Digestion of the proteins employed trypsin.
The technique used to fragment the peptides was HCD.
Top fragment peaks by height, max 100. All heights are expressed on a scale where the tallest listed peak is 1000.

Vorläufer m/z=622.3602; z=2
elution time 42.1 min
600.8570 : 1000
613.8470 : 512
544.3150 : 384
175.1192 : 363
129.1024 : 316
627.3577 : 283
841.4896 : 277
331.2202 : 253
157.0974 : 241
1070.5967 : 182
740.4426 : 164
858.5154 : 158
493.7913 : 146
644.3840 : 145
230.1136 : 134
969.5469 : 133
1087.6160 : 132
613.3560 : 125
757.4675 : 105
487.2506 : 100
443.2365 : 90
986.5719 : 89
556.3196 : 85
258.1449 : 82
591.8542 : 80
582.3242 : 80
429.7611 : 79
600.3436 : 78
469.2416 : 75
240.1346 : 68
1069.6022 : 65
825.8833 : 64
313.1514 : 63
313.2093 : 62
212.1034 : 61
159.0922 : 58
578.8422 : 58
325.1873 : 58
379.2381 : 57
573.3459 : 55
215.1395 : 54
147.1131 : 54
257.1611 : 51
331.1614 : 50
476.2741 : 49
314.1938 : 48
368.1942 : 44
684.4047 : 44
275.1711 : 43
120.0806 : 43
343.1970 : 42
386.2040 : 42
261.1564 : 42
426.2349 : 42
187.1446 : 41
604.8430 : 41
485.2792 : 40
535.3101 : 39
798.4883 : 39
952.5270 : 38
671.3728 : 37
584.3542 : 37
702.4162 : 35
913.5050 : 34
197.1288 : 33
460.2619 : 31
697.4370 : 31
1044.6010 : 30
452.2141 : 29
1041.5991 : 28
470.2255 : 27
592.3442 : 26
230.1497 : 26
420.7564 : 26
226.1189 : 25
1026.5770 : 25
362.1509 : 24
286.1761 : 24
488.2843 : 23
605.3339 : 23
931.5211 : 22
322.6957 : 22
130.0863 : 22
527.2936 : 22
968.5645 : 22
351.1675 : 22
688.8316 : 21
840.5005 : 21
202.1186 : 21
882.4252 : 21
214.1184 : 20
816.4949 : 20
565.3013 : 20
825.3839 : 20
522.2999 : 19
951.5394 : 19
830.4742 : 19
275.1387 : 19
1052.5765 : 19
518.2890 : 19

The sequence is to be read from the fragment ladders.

Precursor m/z 622.3602 at 2+ works out to 1242.706 Da neutral mass.

y ladder as read from the C-terminus, with water plus a proton (19.018) as the base:
y1 175.1192: +156.1014 = R
y2 331.2202: +156.1010 = R
y3 460.2619: +129.0417 = E
y4 573.3459: +113.0840 = L/I
y5 644.3840: +71.0381 = A
y6 757.4675: +113.0835 = L/I
y7 858.5154: +101.0479 = T
y8 986.5719: +128.0565 = Q
y9 1087.6160: +101.0441 = T
Delta mass, final y ion to intact peptide (MH+): 156.10 = maybe R, or G + V; order not shown

b series | from N-terminus | start H+ (1.007):
b? 157.0974: +156.0901 = maybe R, or G + V; order not shown
b? 258.1449: +101.0475 = T
b? 386.2040: +128.0591 = Q
b? 487.2506: +101.0466 = T
b? 671.3728: +184.1222 = maybe A + L/I; order not shown
b? 913.5050: +242.1322 = maybe E + L/I, or K + N; order not shown
b? 1069.6022: +156.0972 = R
Last b ion to whole peptide (MH+, less water): 156.10 = R

These steps get as far as <gap 156.0901>TQTLALERR, leaving the gaps open. I and L are not distinguished.

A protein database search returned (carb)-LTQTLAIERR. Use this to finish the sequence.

156.0901 Da is (carb)-L, whose residues add up to 156.090.
The peptide's calculated mass is 1242.704 Da.

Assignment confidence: 0.99
Fragment ions: 613.8470 -> prec-NH3^2, 544.3150 -> y9^2, 175.1192 -> y1, 129.1024 -> a1, 627.3577 -> y5-NH3, 841.4896 -> y7-NH3, 331.2202 -> y2, 157.0974 -> b1, 1070.5967 -> y9-NH3, 740.4426 -> y6-NH3, 858.5154 -> y7, 493.7913 -> y8^2, 644.3840 -> y5, 230.1136 -> int. TQ, 969.5469 -> y8-NH3, 1087.6160 -> y9, 613.3560 -> prec-H2O^2, 757.4675 -> y6, 487.2506 -> b4, 443.2365 -> y3-NH3, 986.5719 -> y8, 556.3196 -> y4-NH3, 258.1449 -> b2, 582.3242 -> b5-H2O, 429.7611 -> y7^2, 469.2416 -> b4-H2O, 240.1346 -> b2-H2O, 1069.6022 -> b9, 313.1514 -> int. TQT-H2O, 313.2093 -> y2-H2O, 212.1034 -> int. TQ-H2O, 325.1873 -> int. QTL-H2O, 379.2381 -> y6^2, 573.3459 -> y4, 215.1395 -> int. TL, 331.1614 -> int. TQT, 314.1938 -> y2-NH3, 368.1942 -> b3-H2O, 343.1970 -> int. QTL, 386.2040 -> b3, 187.1446 -> int. TL-CO, 485.2792 -> y8-NH3^2, 671.3728 -> b6, 913.5050 -> b8, 197.1288 -> int. TL-H2O, 460.2619 -> y3, 1041.5991 -> a9, 470.2255 -> b4-NH3, 230.1497 -> a2, 420.7564 -> y7-H2O^2, 286.1761 -> int. TLA, 322.6957 -> y5^2, 968.5645 -> y8-H2O, 840.5005 -> y7-H2O, 202.1186 -> int. TQ-CO, 1052.5765 -> b9-NH3